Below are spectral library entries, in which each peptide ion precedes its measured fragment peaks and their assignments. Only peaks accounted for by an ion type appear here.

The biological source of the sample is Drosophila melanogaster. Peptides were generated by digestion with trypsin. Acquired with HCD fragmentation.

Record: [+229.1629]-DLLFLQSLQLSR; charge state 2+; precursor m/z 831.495
1) 112.087 / 0.089 R-NH3 immonium
2) 120.081 / 0.762 F immonium
3) 158.093 / 0.130 y1-NH3
4) 175.119 / 0.467 y1
5) 230.171 / 1.000 tag ion
6) 329.183 / 0.079 internal LQS
7) 345.199 / 0.250 b1
8) 358.210 / 0.099 y3-NH3
9) 430.288 / 0.136 a2
10) 458.283 / 0.197 b2
11) 571.368 / 0.236 b3
12) 616.385 / 0.050 y5
13) 703.414 / 0.057 y6
14) 718.432 / 0.140 b4
15) 944.554 / 0.059 y8
16) 959.579 / 0.106 b6
17) 1028.605 / 0.069 b7-H2O
18) 1091.625 / 0.178 y9
19) 1204.718 / 0.059 y10
20) 1317.789 / 0.140 y11
Reliability: 99%